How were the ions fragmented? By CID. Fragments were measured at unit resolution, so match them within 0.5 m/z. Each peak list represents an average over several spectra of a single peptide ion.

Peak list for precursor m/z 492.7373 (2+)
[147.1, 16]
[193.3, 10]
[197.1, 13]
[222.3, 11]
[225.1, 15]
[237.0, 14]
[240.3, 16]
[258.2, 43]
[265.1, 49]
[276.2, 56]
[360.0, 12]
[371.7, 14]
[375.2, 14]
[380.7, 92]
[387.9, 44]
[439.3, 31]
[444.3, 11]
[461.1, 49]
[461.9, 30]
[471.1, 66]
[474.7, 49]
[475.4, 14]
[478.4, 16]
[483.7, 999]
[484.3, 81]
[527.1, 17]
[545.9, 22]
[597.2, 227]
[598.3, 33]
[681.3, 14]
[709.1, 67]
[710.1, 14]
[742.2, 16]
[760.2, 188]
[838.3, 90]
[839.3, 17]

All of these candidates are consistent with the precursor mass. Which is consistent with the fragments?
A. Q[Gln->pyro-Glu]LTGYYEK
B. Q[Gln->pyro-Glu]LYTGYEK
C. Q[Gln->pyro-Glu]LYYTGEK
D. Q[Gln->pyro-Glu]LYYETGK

B, which is Q[Gln->pyro-Glu]LYTGYEK.

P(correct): 0.98
Fragment annotation:
* 276.2 = y2
* 439.3 = y3
* 597.2 = y5
* 760.2 = y6
* 380.7 = y6^2
* 387.9 = b3
* 709.1 = b6
* 838.3 = b7
* 258.2 = y2-18
* 471.1 = b4-18
* 461.1 = a4
* 483.7 = precursor-18^2
* 598.3 = y5 isotope
* 710.1 = b6 isotope
* 839.3 = b7 isotope